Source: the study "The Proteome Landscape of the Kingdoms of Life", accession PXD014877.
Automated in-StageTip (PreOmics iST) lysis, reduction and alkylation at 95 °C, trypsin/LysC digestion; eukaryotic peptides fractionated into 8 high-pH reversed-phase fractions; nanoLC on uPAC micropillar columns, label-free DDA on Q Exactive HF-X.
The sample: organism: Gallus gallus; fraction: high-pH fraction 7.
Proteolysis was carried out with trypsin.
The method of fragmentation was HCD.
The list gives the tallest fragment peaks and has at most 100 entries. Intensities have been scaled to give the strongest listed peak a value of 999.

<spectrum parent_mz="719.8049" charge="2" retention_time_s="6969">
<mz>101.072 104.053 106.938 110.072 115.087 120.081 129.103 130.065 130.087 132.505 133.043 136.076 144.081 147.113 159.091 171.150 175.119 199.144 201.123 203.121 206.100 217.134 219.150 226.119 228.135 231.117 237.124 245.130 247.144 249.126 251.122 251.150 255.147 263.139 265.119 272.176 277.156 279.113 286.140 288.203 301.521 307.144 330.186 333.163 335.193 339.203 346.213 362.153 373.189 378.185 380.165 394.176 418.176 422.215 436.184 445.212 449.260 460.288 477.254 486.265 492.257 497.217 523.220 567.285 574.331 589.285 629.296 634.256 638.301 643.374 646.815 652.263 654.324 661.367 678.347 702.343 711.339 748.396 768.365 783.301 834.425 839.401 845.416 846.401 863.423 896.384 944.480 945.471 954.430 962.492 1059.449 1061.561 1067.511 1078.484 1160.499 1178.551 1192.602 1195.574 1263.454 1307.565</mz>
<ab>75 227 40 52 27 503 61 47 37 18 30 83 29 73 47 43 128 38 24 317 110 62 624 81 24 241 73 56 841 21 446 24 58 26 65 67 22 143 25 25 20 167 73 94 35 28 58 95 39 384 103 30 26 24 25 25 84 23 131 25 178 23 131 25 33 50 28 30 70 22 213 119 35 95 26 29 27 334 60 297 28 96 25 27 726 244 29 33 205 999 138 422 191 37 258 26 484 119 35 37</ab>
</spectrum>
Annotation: 147.113 = y1 +K, 307.144 = y2 +C[Carbamidomethyl], 436.184 = y3 +E, 523.220 = y4 +S, 652.263 = y5 +E, 783.301 = y6 +M, 896.384 = y7 +L, 1059.449 = y8 +Y, 1160.499 = y9 +T, 1307.565 = y10 +F, 380.165 = b3 +MFT, 129.103 = y1-H2O, 130.087 = y1-NH3, 418.176 = y3-H2O, 634.256 = y5-H2O, 362.153 = b3-H2O, 638.301 = b5-H2O, 251.122 = a2, 104.053 = imm M, 120.081 = imm F, 133.043 = imm C(cam), 136.076 = imm Y
Rank 1: MFTYLMESEC[Carbamidomethyl]K
Confidence: 99%
Modifications: carbamidomethylation on C10
Molecular formula: C62H95N13O20S3
Theoretical neutral mass: 1437.5978 Da
Precursor error: -1.8 ppm
Explained intensity: 26%
Bonds covered: 10 of 10
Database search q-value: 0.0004
Probable co-eluting peptide: FPQLDANSFASSR (2+), giving 175.119 = y1, 245.130 = b2, 373.189 = b3, 567.285 = y5, 654.324 = y6, 768.365 = y7, 839.401 = y8, 954.430 = y9, 1067.511 = y10, 1178.551 = b11, 1195.574 = y11